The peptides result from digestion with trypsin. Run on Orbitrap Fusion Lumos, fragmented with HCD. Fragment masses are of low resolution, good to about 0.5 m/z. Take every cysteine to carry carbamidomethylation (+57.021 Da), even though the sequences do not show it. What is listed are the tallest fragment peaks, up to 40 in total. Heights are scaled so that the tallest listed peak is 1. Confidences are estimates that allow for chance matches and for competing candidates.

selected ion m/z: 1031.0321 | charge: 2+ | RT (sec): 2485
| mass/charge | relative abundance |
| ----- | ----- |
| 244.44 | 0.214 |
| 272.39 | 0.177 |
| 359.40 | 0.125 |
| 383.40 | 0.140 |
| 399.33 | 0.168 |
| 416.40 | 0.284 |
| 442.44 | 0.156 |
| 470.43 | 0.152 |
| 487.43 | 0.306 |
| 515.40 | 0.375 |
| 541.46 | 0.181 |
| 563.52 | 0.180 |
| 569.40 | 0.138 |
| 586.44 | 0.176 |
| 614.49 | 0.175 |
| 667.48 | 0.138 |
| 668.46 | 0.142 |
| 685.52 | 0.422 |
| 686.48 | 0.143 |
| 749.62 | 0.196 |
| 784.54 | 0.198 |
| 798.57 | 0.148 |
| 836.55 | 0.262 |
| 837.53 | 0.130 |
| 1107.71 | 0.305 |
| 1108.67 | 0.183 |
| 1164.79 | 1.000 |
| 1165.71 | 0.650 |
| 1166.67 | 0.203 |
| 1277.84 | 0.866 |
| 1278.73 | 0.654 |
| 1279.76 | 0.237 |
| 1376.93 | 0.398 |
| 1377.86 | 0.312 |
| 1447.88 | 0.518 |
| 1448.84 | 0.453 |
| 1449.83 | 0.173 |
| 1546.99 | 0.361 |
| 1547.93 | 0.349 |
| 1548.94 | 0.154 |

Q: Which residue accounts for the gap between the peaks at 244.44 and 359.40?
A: A residue mass of 115.03, that of aspartate (D), matches the observed gap of 114.96.

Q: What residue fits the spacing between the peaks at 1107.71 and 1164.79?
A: Spacing 57.08 -> glycine (G), residue mass 57.02.

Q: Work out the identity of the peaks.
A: y5 = 563.52, y7 +GE = 749.62, y8 +S = 836.55, y11 +GTL = 1107.71, y12 +G = 1164.79, y13 +I = 1277.84, y14 +V = 1376.93, y15 +A = 1447.88, y16 +V = 1546.99, b2 +DQ = 244.44, b3 +D = 359.40, b4 +G = 416.40, b5 +V = 515.40, b6 +V = 614.49, b7 +A = 685.52, b8 +V = 784.54, b4-NH3 = 399.33, b7-H2O = 667.48, b7-NH3 = 668.46, a5 = 487.43, a6 = 586.44, b7 isotope = 686.48, y8 isotope = 837.53, y11 isotope = 1108.67, y12 isotope = 1165.71, y13 isotope = 1278.73, y14 isotope = 1377.86, y15 isotope = 1448.84, y16 isotope = 1547.93

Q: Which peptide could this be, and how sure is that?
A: DQDGVVAVIGGTLSGETLAMK
Probability correct: 0.99

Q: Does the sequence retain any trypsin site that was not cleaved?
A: None were missed.